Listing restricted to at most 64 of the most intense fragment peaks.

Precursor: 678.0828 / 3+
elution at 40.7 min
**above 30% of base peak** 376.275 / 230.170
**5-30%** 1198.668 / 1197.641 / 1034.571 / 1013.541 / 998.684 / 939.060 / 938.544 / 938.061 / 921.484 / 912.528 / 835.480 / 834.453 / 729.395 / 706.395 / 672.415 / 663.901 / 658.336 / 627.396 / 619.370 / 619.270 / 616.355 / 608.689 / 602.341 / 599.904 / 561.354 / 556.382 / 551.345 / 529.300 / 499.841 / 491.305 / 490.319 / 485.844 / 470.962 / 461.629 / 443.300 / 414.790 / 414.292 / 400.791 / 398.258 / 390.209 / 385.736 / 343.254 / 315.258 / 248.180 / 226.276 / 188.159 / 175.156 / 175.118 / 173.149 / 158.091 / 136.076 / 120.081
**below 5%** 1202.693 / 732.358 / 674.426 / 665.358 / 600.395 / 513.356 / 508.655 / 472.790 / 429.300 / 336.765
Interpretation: [TMT6plex]-K[TMT6plex]LQGILSQSQDK[TMT6plex]
Reliability: secure, 99%
Modifications: a TMT 6/10/11-plex tag on the N-terminus, a TMT 6/10/11-plex tag on K1 and a TMT 6/10/11-plex tag on K12
Calculated monoisotopic mass: 2031.2297 Da
Precursor mass error: -1.5 ppm
Cleavages seen: 9 of 11
Protein's organism: Homo sapiens
Neutral mass: 2031.227 Da
Order not fixed by the main ion series: K1-Q3
Identified fragments: intact tag 230.170, y1 376.275, b3(2+) 414.790, b4(2+) 443.300, y2 491.305, b5(2+) 499.841, b6(2+) 556.382, b7(2+) 599.904, y3-NH3 602.341, y3 619.370, parent-NH3(3+) 672.415, y4 706.395, y5 834.453, y6 921.484, b5 998.684, y7 1034.571

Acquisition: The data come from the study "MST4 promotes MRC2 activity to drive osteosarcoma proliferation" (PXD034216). In terms of species, the sample is from Homo sapiens. Experimental condition: strain: SaOS-2; material: osteosarcoma cells; tmt mix: MST4 overexpression and empty vector control, three replicates each. The proteins had been digested by trypsin. Fragmentation: HCD; instrument: Orbitrap Fusion.